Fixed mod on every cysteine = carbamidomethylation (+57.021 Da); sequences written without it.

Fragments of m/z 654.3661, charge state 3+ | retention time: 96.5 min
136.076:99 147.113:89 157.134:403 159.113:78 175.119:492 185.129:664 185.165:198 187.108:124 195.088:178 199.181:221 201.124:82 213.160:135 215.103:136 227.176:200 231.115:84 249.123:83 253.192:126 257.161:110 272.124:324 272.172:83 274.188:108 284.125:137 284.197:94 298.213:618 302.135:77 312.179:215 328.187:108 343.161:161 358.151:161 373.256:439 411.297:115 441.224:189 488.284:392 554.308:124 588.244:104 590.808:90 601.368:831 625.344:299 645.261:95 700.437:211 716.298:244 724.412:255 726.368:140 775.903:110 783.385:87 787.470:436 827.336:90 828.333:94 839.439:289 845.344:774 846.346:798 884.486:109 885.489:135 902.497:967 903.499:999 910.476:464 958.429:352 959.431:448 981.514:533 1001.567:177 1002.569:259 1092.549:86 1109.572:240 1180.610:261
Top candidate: ALLLVGDVAQAADVAIEHR
Estimated confidence: confident, 99%
Other possibilities: none in contention
Modifications: none | Elemental formula: C86H145N25O27 | Cleavages seen: 15 of 18 | Source protein: Vacuolar protein sorting-associated protein 16 homolog (VPS16, Q9H269) | Protein positions: 787-805 | Order not fixed by the main ion series: A1-L2, G6-V8
Fragment assignments:
136.076 99 unknown
147.113 89 unknown
157.134 403 a_2
159.113 78 unknown
175.119 492 y_1
185.129 664 b_2
185.165 198 unknown
187.108 124 unknown
195.088 178 unknown
199.181 221 unknown
201.124 82 unknown
213.160 135 unknown
215.103 136 unknown
227.176 200 unknown
231.115 84 unknown
249.123 83 unknown
253.192 126 unknown
257.161 110 unknown
272.124 324 int(VGD)
272.172 83 unknown
274.188 108 unknown
284.125 137 unknown
284.197 94 int(VAI)
298.213 618 b_3
302.135 77 unknown
312.179 215 y_2
328.187 108 unknown
343.161 161 int(GDVA)
358.151 161 unknown
373.256 439 unknown
411.297 115 b_4
441.224 189 y_3
488.284 392 unknown
554.308 124 y_4
588.244 104 unknown
590.808 90 y_11^2+
601.368 831 unknown
625.344 299 y_5
645.261 95 unknown
700.437 211 unknown
716.298 244 unknown
724.412 255 y_6
726.368 140 y_14^2+
775.903 110 y_15^2+
783.385 87 unknown
787.470 436 unknown
827.336 90 unknown
828.333 94 unknown
839.439 289 y_7
845.344 774 unknown
846.346 798 unknown
884.486 109 unknown
885.489 135 unknown
902.497 967 unknown
903.499 999 unknown
910.476 464 y_8
958.429 352 unknown
959.431 448 unknown
981.514 533 y_9
1001.567 177 unknown
1002.569 259 unknown
1092.549 86 y_10-NH3
1109.572 240 y_10
1180.610 261 y_11
Probable second peptide in the scan: GHYTEGAELVDSVLDVVR, charge 3, m/z 653.67; its peaks: b_2 195.088, y_2 274.188, b_3 358.151, y_3 373.256, y_4 488.284, b_5 588.244, y_5 601.368, b_6 645.261, y_6 700.437, b_7 716.298, y_7 787.470, b_8 845.344, y_8 902.497, b_9 958.429, y_9 1001.567

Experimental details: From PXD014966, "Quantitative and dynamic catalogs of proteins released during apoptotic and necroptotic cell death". Origin (species): Homo sapiens. Sample details: treatment: vehicle (DMSO); time: 7 h; method: label-free. The protein sample was treated with trypsin for digestion. Fragmentation = HCD.